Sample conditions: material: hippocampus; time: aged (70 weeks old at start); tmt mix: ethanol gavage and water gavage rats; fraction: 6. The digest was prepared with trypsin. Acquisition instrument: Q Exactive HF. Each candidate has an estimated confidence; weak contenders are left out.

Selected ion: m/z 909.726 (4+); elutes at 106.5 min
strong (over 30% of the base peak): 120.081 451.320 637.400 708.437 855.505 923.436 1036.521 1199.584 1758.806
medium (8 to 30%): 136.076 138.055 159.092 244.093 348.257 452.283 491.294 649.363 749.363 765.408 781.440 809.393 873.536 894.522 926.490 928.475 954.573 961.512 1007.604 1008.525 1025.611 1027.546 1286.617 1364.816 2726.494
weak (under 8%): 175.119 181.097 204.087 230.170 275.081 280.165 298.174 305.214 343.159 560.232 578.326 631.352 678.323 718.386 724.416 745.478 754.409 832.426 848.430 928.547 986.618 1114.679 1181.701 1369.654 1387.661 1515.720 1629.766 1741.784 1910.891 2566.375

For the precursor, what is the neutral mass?
The m/z less the proton mass (1.00728), all multiplied by 4, is 3634.875 Da.

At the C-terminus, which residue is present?
Lysine [K].

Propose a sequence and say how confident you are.
[TMTpro]-WSAC[Carbamidomethyl]NIYSTQNEVAAALAEAGVAVFAWK[TMTpro], probability 0.99

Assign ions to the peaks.
mz,ion
120.081,immonium F
136.076,immonium Y
159.092,immonium W
244.093,internal NE
275.081,internal C[Carbamidomethyl]N
305.214,intact tag
343.159,internal NEV
451.320,y1
491.294,b1
578.326,b2
631.352,b3-H2O
637.400,y2
649.363,b3
708.437,y3
809.393,b4
855.505,y4
923.436,b5
954.573,y5
1008.525,a6
1025.611,y6
1036.521,b6
1181.701,y8
1199.584,b7
1286.617,b8
1369.654,b9-H2O
1387.661,b9
1515.720,b10
1629.766,b11
1741.784,b12-NH3
1758.806,b12
1910.891,b14-H2O